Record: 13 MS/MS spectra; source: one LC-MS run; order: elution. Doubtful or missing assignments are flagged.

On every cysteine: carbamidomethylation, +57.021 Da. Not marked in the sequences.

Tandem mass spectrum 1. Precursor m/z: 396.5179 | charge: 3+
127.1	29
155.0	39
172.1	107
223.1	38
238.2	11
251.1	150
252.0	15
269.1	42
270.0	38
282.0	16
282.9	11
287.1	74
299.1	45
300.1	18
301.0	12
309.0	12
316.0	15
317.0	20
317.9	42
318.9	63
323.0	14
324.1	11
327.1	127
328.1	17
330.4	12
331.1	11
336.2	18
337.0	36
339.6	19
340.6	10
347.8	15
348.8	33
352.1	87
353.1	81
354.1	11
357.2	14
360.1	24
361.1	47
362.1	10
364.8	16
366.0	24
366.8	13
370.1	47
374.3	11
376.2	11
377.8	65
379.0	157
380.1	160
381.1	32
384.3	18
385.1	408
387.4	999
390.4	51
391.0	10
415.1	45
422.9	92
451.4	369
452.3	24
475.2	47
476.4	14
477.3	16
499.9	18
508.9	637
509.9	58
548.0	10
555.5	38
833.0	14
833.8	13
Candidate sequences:
1. GNDGAP[Oxidation]GKNGER (75%)
2. none of these (25%)
Explained peaks: 155.0 = b2-17 | 172.1 = b2 | 269.1 = b3-18 | 327.1 = b4-17 | 361.1 = y3 | 362.1 = y3+i | 387.4 = y7^2 | 415.1 = b5 | 422.9 = y8^2 | 451.4 = y9^2 | 475.2 = y4 | 476.4 = y4+i | 508.9 = y10^2

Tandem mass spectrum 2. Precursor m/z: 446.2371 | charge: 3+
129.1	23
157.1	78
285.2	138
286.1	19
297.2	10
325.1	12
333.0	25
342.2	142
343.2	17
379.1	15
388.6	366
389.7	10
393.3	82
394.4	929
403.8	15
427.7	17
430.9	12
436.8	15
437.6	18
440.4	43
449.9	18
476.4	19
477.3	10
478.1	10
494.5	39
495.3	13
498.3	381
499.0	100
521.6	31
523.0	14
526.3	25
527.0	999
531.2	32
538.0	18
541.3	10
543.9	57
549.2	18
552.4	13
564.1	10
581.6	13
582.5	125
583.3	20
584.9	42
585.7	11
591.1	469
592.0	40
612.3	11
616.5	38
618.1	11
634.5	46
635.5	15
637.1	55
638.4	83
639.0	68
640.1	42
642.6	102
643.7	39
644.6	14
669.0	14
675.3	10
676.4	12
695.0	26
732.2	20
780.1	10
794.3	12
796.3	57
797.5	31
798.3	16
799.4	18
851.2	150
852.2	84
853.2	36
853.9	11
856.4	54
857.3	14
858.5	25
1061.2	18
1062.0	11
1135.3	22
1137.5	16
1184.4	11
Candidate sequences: none found

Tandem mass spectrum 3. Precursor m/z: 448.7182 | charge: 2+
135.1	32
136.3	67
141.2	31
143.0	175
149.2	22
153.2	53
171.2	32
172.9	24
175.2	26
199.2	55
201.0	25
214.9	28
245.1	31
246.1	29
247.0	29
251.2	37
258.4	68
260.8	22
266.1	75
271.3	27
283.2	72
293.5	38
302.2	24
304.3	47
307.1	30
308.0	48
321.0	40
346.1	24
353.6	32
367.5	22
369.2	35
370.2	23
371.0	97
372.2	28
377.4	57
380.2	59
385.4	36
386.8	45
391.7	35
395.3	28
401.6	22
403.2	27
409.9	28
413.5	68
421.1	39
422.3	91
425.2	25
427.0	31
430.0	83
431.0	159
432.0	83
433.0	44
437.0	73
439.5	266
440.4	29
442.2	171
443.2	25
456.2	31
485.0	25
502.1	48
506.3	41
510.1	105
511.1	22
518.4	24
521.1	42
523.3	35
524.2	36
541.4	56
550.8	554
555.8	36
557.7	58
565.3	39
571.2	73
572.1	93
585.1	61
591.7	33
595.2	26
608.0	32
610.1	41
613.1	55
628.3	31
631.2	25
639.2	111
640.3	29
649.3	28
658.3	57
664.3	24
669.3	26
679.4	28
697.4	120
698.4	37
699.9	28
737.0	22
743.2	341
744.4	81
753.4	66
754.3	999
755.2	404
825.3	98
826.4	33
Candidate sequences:
1. AADEDELK[Label:13C(6)] (99%)
Protein's organism: Mus musculus
Stretches of unproven order: L7-K8
Explained peaks: 135.1 = y1-18 | 143.0 = b2 | 266.1 = y2 | 395.3 = y3 | 439.5 = p-18^2 | 502.1 = b5 | 510.1 = y4 | 511.1 = y4+i | 631.2 = b6 | 639.2 = y5 | 640.3 = y5+i | 754.3 = y6 | 755.2 = y6+i | 825.3 = y7 | 826.4 = y7+i

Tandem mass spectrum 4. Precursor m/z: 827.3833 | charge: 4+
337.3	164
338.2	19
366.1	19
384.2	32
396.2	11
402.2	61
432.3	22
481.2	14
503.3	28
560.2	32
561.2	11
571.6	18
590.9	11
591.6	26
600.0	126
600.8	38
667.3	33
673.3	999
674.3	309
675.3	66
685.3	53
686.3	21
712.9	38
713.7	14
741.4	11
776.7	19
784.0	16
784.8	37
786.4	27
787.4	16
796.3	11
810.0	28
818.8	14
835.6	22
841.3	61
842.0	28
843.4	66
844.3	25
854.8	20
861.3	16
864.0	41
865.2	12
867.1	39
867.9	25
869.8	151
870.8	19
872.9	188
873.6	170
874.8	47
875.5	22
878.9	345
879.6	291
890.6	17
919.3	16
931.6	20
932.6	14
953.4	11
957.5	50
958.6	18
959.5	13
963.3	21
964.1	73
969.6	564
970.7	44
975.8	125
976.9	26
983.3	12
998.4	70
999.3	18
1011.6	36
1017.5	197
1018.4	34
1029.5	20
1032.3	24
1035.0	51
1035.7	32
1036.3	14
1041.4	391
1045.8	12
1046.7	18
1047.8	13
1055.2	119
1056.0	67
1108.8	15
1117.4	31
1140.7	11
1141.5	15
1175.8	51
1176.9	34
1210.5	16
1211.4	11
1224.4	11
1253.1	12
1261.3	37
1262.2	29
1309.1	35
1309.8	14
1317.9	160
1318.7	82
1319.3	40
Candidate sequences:
1. GEAGSP[Oxidation]GIP[Oxidation]GPKGEDGKDGSPGEP[Oxidation]GANGLP[Oxidation]GAAGER (45%)
2. GEAGSP[Oxidation]GIP[Oxidation]GPKGEDGKDGSP[Oxidation]GEPGANGLP[Oxidation]GAAGER (25%)
3. none of these (30%)
Same sequence; the site is what is uncertain.
Explained peaks, taking the likeliest candidate: 337.3 = y7^2 | 384.2 = b5-18 | 402.2 = b5 | 432.3 = y4 | 503.3 = y5 | 560.2 = y6 | 561.2 = y6+i | 600.0 = y13^2 | 667.3 = b8-18 | 673.3 = y7 | 674.3 = y7+i | 685.3 = b8 | 686.3 = b8+i | 786.4 = y8 | 787.4 = y8+i | 843.4 = y9 | 844.3 = y9+i | 869.8 = b19^2 | 872.9 = b29-18^3 | 878.9 = b29^3 | 957.5 = y10 | 958.6 = y10+i | 969.6 = y31^3 | 1017.5 = y33^3 | 1055.2 = b23^2 | 1261.3 = b28^2 | 1317.9 = b29^2

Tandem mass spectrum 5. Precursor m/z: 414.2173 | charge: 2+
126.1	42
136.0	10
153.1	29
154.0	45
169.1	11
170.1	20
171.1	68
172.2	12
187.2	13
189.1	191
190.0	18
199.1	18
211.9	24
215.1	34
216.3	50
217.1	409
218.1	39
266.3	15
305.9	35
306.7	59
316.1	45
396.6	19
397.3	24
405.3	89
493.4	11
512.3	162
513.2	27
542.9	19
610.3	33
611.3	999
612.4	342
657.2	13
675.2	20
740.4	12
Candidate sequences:
1. SEVDMLK[Label:13C(6)] (99%)
Protein's organism: Mus musculus
Stretches of unproven order: S1-E2, M5-L6
Explained peaks: 153.1 = y1 | 189.1 = a2 | 217.1 = b2 | 316.1 = b3 | 397.3 = y3 | 405.3 = p-18^2 | 512.3 = y4 | 513.2 = y4+i | 611.3 = y5 | 612.4 = y5+i | 657.2 = b6-18 | 675.2 = b6

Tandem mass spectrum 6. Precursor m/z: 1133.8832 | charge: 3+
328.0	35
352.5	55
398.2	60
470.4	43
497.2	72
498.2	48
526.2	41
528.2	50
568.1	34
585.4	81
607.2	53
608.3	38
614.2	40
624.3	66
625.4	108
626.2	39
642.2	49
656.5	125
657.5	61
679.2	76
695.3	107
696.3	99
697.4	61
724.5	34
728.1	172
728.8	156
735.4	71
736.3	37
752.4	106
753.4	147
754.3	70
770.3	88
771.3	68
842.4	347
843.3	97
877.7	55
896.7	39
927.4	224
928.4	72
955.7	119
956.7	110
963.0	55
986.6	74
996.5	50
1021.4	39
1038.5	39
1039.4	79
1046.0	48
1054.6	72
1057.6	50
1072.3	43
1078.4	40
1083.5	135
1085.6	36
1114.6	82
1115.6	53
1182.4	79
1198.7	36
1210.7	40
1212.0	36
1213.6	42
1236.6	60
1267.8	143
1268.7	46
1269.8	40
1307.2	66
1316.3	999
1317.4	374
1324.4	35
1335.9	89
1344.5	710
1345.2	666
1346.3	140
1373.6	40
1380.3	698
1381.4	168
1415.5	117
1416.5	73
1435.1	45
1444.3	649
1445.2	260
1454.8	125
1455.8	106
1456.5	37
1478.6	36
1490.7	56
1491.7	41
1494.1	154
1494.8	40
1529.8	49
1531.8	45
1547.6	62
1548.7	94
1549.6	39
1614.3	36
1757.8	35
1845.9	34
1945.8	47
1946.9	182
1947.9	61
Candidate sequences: no reliable match

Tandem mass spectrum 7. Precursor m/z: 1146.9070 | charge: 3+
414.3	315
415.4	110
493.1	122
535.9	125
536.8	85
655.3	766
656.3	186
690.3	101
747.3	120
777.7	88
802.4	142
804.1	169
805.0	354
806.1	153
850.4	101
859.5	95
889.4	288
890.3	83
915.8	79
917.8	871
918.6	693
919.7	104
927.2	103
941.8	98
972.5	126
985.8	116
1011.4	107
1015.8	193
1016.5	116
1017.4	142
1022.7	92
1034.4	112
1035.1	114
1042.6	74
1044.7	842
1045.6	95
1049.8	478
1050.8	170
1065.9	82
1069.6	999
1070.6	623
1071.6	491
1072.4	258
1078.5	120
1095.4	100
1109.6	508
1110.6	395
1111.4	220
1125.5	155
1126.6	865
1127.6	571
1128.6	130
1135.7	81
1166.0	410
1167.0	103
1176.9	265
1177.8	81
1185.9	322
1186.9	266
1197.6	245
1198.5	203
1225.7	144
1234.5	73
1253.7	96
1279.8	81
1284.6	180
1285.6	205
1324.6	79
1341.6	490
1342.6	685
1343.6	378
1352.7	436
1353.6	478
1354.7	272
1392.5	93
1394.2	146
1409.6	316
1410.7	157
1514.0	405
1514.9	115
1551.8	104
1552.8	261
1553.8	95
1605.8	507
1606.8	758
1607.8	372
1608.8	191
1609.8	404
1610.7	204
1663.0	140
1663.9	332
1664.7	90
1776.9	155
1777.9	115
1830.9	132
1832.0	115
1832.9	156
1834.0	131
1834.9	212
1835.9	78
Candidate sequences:
1. VGAP[Oxidation]GPAGARGSDGSVGPVGPAGPIGSAGPP[Oxidation]GFP[Oxidation]GAP[Oxidation]GPK (70%)
2. none of these (30%)
Explained peaks: 414.3 = y4 | 415.4 = y4+i | 655.3 = y7 | 656.3 = y7+i | 802.4 = y8 | 805.0 = y18^2 | 850.4 = b10 | 859.5 = y9 | 889.4 = b11-18 or y20^2 | 917.8 = y21^2 | 972.5 = y10 | 1015.8 = y23^2 | 1035.1 = y24-18^2 | 1049.8 = b25^2 | 1069.6 = y11 | 1070.6 = y11+i | 1078.5 = b26^2 | 1109.6 = b13 | 1110.6 = b13+i | 1126.6 = y12 | 1127.6 = y12+i | 1166.0 = y27^2 | 1185.9 = b29^2 | 1197.6 = y13 | 1198.5 = y13+i | 1234.5 = b30^2 | 1253.7 = b15 | 1284.6 = y14 | 1341.6 = y15 | 1352.7 = b16 | 1409.6 = b17 | 1410.7 = b17+i | 1551.8 = y17 | 1605.8 = b19 | 1606.8 = y37^2 | 1608.8 = y18 | 1776.9 = y20 | 1777.9 = y20+i | 1830.9 = b22 | 1832.0 = b22+i

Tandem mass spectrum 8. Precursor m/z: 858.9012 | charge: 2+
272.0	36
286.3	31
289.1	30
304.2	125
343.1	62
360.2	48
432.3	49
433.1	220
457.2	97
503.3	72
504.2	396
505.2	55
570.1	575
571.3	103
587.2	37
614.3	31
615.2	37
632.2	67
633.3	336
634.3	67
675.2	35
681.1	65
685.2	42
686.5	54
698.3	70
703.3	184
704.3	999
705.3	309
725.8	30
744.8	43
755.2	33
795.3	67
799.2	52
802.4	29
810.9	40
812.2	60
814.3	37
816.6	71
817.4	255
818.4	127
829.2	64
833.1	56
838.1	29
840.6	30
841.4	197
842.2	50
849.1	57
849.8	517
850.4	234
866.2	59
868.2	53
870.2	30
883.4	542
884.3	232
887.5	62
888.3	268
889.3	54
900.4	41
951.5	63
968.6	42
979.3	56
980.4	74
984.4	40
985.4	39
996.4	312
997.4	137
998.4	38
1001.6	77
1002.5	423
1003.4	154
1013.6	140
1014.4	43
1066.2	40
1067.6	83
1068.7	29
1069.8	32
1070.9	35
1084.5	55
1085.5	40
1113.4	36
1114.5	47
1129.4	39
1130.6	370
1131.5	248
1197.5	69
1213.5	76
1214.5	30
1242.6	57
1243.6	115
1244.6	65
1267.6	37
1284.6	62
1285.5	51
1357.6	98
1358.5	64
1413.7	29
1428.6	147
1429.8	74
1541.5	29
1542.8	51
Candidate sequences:
1. QCANLQNAIAEAEQ[Deamidated]R (95%)
Protein's organism: Mus musculus
Stretches of unproven order: Q1-C2
Explained peaks: 272.0 = b2-17 | 289.1 = b2 | 304.2 = y2 | 343.1 = b3-17 | 360.2 = b3 | 433.1 = y3 | 457.2 = b4-17 | 504.2 = y4 | 505.2 = y4+i | 570.1 = b5-17 | 571.3 = b5-17+i | 587.2 = b5 | 615.2 = y5-18 | 633.3 = y5 | 634.3 = y5+i | 698.3 = b6-17 | 704.3 = y6 | 705.3 = y6+i | 812.2 = b7-17 | 817.4 = y7 | 818.4 = y7+i | 849.8 = p-18^2 | 883.4 = b8-17 | 884.3 = b8-17+i | 888.3 = y8 | 889.3 = y8+i | 900.4 = b8 | 984.4 = y9-18 | 996.4 = b9-17 | 997.4 = b9-17+i | 1002.5 = y9 | 1003.4 = y9+i | 1013.6 = b9 | 1014.4 = b9+i | 1067.6 = b10-17 | 1068.7 = b10-17+i | 1084.5 = b10 | 1085.5 = b10+i | 1130.6 = y10 | 1131.5 = y10+i | 1213.5 = b11 | 1214.5 = b11+i | 1243.6 = y11 | 1244.6 = y11+i | 1267.6 = b12-17 | 1284.6 = b12 | 1285.5 = b12+i | 1357.6 = y12 | 1358.5 = y12+i | 1413.7 = b13 | 1428.6 = y13 | 1429.8 = y13+i | 1542.8 = b14

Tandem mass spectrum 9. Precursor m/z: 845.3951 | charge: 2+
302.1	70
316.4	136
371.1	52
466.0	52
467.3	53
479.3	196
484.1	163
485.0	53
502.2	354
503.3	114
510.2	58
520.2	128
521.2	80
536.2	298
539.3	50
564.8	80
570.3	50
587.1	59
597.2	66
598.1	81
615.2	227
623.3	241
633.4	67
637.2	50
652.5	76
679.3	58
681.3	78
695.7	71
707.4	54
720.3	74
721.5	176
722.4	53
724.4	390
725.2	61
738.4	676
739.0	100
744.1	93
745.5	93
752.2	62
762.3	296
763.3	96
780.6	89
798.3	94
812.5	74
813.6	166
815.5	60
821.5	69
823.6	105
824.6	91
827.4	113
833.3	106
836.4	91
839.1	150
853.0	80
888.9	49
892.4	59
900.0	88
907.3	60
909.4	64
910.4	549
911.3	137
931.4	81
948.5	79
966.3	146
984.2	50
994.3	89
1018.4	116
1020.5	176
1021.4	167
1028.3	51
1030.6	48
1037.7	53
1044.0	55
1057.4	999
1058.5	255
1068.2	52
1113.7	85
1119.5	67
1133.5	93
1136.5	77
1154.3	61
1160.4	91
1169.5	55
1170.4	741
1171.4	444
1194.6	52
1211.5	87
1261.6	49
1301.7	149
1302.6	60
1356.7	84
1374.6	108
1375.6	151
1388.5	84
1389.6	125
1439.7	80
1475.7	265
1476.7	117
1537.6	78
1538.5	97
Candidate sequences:
1. TLSSMIM[Oxidation]ADTSGYYK[Label:13C(6)] (99%)
Protein's organism: Mus musculus
Stretches of unproven order: T1-L2, A8-D9
Explained peaks: 302.1 = b3 | 371.1 = b4-18 | 479.3 = y3 | 502.2 = b5-18 | 503.3 = b5-18+i | 520.2 = b5 | 536.2 = y4 | 615.2 = b6-18 | 623.3 = y5 | 633.4 = b6 | 724.4 = y6 | 725.2 = y6+i | 738.4 = y13^2 | 762.3 = b7-18 | 763.3 = b7-18+i | 833.3 = b8-18 | 836.4 = p-18^2 | 892.4 = y8-18 | 910.4 = y8 | 911.3 = y8+i | 948.5 = b9-18 | 966.3 = b9 | 1057.4 = y9 | 1058.5 = y9+i | 1136.5 = b11-18 | 1154.3 = b11 | 1170.4 = y10 | 1171.4 = y10+i | 1211.5 = b12 | 1301.7 = y11 | 1302.6 = y11+i | 1374.6 = b13 | 1388.5 = y12 | 1475.7 = y13 | 1476.7 = y13+i | 1537.6 = b14

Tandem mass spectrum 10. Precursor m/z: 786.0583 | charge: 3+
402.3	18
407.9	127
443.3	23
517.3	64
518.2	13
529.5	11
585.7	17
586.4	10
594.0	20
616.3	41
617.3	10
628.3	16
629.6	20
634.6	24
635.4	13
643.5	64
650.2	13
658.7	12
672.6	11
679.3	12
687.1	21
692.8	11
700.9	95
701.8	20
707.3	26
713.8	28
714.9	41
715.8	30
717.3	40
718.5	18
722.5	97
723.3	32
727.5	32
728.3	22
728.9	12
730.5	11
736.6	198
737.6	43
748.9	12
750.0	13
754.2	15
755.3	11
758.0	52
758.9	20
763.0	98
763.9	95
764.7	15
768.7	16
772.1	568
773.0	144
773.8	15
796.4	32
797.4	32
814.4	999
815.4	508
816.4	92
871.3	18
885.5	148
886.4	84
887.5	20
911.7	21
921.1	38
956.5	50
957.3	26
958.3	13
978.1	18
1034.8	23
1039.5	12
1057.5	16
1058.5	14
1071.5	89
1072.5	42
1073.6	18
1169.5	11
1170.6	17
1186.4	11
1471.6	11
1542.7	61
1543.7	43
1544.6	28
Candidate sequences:
1. CQLGDRLN[Deamidated]VEVDAAPTVDLNR (80%)
2. CQ[Deamidated]LGDRLNVEVDAAPTVDLNR (15%)
Same sequence; the site is what is uncertain.
Explained peaks, taking the likeliest candidate: 407.9 = y7^2 | 443.3 = y8^2 | 517.3 = y4 | 518.2 = y4+i | 594.0 = b10^2 | 616.3 = y5 | 617.3 = y5+i | 643.5 = b11^2 | 700.9 = b12^2 | 717.3 = y6 | 718.5 = y6+i | 727.5 = b13-18^2 | 736.6 = b13^2 | 763.0 = b14-18^2 | 772.1 = b14^2 | 796.4 = y7-18 | 797.4 = y7-17 | 814.4 = y7 | 815.4 = y7+i | 885.5 = y8 | 886.4 = y8+i | 956.5 = y9 | 957.3 = y9+i | 1071.5 = y10 | 1072.5 = y10+i | 1170.6 = y11 | 1471.6 = b13 | 1542.7 = b14 | 1543.7 = b14+i

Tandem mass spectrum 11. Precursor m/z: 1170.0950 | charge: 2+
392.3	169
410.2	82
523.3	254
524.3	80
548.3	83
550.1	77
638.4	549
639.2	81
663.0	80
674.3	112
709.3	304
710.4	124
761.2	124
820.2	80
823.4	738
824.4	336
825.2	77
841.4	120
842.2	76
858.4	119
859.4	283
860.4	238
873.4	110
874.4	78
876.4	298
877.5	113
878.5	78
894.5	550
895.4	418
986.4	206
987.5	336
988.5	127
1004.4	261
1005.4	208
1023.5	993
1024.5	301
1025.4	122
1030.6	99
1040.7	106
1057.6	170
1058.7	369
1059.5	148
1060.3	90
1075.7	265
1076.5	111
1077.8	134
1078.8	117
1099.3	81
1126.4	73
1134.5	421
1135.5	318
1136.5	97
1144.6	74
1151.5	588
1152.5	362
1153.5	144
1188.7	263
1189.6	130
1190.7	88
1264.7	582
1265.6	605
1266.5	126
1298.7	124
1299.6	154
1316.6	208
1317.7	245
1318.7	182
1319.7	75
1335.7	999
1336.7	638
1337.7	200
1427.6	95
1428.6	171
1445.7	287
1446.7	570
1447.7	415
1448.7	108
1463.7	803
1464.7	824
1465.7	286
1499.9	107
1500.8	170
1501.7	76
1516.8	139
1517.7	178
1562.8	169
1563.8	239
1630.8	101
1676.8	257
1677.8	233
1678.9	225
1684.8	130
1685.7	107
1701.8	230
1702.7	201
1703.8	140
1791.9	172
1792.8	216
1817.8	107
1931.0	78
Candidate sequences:
1. LASYLDNVQALQEANADLEQK[Label:13C(6)] (99%)
Protein's organism: Mus musculus
Stretches of unproven order: L1-L5, E19-K21
Explained peaks: 410.2 = y3 | 523.3 = y4 | 524.3 = y4+i | 548.3 = b5 | 638.4 = y5 | 639.2 = y5+i | 709.3 = y6 | 710.4 = y6+i | 823.4 = y7 | 824.4 = y7+i | 858.4 = b8-18 | 859.4 = b8-17 | 876.4 = b8 | 877.5 = b8+i | 894.5 = y8 | 987.5 = b9-17 | 988.5 = b9-17+i | 1004.4 = b9 | 1005.4 = b9+i | 1023.5 = y9 | 1024.5 = y9+i | 1057.6 = b10-18 | 1075.7 = b10 | 1076.5 = b10+i | 1134.5 = y10-17 | 1135.5 = y10-17+i | 1151.5 = y10 | 1152.5 = y10+i | 1188.7 = b11 | 1189.6 = b11+i | 1264.7 = y11 | 1298.7 = b12-18 | 1299.6 = b12-17 | 1316.6 = b12 | 1317.7 = y12-18 | 1335.7 = y12 | 1336.7 = y12+i | 1445.7 = b13 | 1446.7 = y13-17 | 1447.7 = y13-17+i | 1463.7 = y13 | 1464.7 = y13+i | 1516.8 = b14 | 1562.8 = y14 | 1630.8 = b15 | 1676.8 = y15 | 1677.8 = y15+i | 1684.8 = b16-17 | 1685.7 = b16-17+i | 1701.8 = b16 | 1702.7 = b16+i | 1791.9 = y16 | 1792.8 = y16+i

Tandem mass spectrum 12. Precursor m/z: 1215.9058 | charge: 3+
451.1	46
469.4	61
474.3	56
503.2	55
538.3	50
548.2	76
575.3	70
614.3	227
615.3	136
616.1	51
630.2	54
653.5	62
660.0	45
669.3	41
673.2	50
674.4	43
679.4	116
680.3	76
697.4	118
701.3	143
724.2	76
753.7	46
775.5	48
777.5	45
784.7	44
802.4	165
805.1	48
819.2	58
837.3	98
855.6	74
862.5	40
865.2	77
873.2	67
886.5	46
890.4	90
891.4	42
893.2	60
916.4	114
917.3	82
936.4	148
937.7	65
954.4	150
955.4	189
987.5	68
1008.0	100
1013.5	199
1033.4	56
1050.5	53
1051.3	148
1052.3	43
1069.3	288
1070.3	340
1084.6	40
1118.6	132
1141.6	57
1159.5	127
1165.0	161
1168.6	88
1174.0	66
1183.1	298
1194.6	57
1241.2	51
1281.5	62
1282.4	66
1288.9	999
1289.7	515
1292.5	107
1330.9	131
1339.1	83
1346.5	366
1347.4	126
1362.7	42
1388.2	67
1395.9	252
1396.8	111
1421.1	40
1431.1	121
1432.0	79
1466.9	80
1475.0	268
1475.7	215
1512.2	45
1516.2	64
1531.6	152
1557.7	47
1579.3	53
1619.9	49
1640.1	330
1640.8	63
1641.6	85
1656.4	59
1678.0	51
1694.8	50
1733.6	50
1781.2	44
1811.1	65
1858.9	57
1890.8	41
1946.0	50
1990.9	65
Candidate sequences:
1. M[Oxidation]GYTDISAVDPDEPIHGPPFQFN[Deamidated]LANTSPEVNR (60%)
2. M[Oxidation]GYTDISAVDPDEPIHGPPFQFNLAN[Deamidated]TSPEVNR (25%)
3. none of these (15%)
Protein's organism: Mus musculus
Explained peaks, taking the likeliest candidate: 451.1 = b4-18 | 614.3 = y5 | 701.3 = y6 | 802.4 = y7 | 837.3 = b8-18 | 916.4 = y8 | 917.3 = y8+i | 954.4 = b9 | 987.5 = y9 | 1013.5 = y18^2 | 1051.3 = b10-18 | 1052.3 = b10-18+i | 1069.3 = b10 | 1070.3 = y19^2 | 1118.6 = y20^2 | 1174.0 = y21-18^2 | 1183.1 = y21^2 | 1281.5 = b12 | 1288.9 = y23^2 | 1346.5 = y24^2 | 1362.7 = y12 | 1395.9 = y25^2 | 1475.0 = y27^2 | 1531.6 = y28^2 | 1640.1 = y30^2 | 1990.9 = b19-18

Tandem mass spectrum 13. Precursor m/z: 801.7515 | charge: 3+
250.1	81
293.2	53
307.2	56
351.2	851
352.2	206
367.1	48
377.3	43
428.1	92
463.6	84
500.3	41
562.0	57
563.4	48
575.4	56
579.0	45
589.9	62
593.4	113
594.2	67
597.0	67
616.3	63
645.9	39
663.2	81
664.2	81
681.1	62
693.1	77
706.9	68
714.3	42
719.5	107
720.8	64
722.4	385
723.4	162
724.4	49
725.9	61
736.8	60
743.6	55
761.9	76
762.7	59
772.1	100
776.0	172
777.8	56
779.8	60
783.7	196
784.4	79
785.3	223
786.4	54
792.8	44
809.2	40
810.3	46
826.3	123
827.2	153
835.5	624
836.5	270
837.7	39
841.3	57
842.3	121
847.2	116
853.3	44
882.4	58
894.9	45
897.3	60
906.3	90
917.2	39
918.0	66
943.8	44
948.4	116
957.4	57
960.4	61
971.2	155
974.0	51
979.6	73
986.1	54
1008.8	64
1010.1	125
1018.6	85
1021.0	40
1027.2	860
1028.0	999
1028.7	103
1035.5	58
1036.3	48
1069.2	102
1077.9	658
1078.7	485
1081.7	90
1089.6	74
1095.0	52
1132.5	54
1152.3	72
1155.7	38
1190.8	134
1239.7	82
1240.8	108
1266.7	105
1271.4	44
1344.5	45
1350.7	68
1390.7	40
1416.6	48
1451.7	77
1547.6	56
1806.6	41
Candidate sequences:
1. K[Label:13C(6)]IIDSM[Oxidation]EWLDDSIIEEITPK[Label:13C(6)] (90%)
2. K[Label:13C(6)]IIDSMEW[Oxidation]LDDSIIEEITPK[Label:13C(6)] (10%)
Same sequence; the site is what is uncertain.
Protein's organism: Mus musculus
Stretches of unproven order: K1-S5, E7-D11, S12-I13, E16-I17, P19-K20
Explained peaks, taking the likeliest candidate: 250.1 = y2 | 351.2 = y3 | 352.2 = y3+i | 563.4 = b5 | 575.4 = y5-18 | 593.4 = y5 | 719.5 = b12-18^2 | 722.4 = y6 | 723.4 = y6+i | 776.0 = b13-18^2 | 785.3 = b13^2 | 835.5 = y7 | 836.5 = y7+i | 841.3 = b14^2 | 847.2 = y14^2 | 906.3 = b15^2 | 1018.6 = y9-17 or b17-17^2 | 1027.2 = b17^2 | 1035.5 = y9 | 1036.3 = y9+i | 1077.9 = b18^2

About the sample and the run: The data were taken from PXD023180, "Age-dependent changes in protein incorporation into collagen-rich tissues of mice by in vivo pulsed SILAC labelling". The material is from Mus musculus. Male mice were fed a heavy-lysine SILAC diet for 3-week pulses at different ages (weaning to 7 weeks, with or without a 3-week light chase; 12–15 weeks; 42–45 weeks). The study measured new protein incorporation into cartilage, bone, skin and plasma to follow proteome turnover during skeletal growth and ageing. Proteins were cut into peptides with trypsin. The spectra were recorded with CID fragmentation. Fragments were measured at unit resolution, so match them within 0.5 m/z.